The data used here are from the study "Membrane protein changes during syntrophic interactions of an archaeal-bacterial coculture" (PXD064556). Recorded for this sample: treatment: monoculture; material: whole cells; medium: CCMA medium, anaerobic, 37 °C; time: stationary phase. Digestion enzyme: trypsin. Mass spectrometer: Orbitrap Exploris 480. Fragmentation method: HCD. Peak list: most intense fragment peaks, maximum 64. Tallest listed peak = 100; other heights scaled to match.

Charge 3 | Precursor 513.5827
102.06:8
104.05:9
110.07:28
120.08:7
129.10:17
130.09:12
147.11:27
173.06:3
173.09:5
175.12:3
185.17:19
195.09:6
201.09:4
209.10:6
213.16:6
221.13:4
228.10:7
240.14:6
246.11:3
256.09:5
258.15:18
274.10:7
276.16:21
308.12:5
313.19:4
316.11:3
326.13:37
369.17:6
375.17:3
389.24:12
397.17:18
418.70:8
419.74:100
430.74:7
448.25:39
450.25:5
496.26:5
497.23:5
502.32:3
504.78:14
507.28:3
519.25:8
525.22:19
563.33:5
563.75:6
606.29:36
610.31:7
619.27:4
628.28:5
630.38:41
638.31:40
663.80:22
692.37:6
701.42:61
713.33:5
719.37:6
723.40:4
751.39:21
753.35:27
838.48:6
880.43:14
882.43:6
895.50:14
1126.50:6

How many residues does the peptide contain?
Peptide length = 13 residues.

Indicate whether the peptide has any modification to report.
No, there is none to report.

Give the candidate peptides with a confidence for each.
IVAEDEYDNKNTK [almost certain]

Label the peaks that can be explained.
y1 (147.11), y6 (719.37), y7 (882.43), y9 (1126.50), y9 2+ (563.75), y10 2+ (628.28), y11 2+ (663.80), y12 2+ (713.33), b2 (213.16), y1-H2O (129.10), y1-NH3 (130.09), y3-NH3 2+ (173.09), y8-H2O 2+ (497.23), y10-H2O 2+ (619.27), a2 (185.17), imm(E) (102.06)

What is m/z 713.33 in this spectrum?
At m/z 713.33: y12 2+, corresponding to the last 12 residues (VAEDEYDNKNTK), charge 2+.